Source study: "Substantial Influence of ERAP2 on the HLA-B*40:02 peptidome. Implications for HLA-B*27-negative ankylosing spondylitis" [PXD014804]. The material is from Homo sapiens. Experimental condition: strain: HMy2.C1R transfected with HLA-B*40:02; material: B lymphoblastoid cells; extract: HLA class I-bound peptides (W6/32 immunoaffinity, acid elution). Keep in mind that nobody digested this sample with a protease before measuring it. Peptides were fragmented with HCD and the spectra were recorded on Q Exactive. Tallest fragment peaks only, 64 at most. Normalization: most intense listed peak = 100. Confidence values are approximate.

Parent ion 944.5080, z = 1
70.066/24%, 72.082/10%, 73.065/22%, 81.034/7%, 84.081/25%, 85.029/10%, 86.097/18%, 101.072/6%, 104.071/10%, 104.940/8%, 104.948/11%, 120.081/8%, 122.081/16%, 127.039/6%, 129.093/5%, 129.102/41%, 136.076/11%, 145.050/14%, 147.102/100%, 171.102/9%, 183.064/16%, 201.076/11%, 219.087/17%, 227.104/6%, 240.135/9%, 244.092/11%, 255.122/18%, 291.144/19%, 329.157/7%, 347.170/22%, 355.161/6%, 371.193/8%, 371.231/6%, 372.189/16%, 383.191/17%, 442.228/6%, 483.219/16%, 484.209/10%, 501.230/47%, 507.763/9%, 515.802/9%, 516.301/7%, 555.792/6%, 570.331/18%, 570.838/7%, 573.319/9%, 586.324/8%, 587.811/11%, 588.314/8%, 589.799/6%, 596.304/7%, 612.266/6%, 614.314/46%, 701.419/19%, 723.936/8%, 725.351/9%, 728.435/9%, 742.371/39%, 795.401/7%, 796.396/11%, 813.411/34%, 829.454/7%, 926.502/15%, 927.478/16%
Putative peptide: NEKELQAL
Confidence: 99%
Molecular formula: C40H69N11O15; Monoisotopic mass: 943.4975 Da; Bonds covered: 6 of 7; Species: Homo sapiens; Observed mass: 943.501 Da; Residues whose order the peaks leave open: N1-E2
Assignments: b4 501.230 | b5 614.314 | b6 742.371 | b7 813.411 | Imm-K-17 84.081 | y6 701.419 | Imm-L/I 86.097 | b4-18 483.219 | p-17 927.478 | b3 372.189 | p-18 926.502 | b2 244.092 | b4-17 484.209 | b6-17 725.351 | y5 573.319 | internal ELQ 371.193 | b7-18 795.401 | b5-18 596.304 | internal KEL 371.231 | Imm-Q 101.072 | internal ELQA 442.228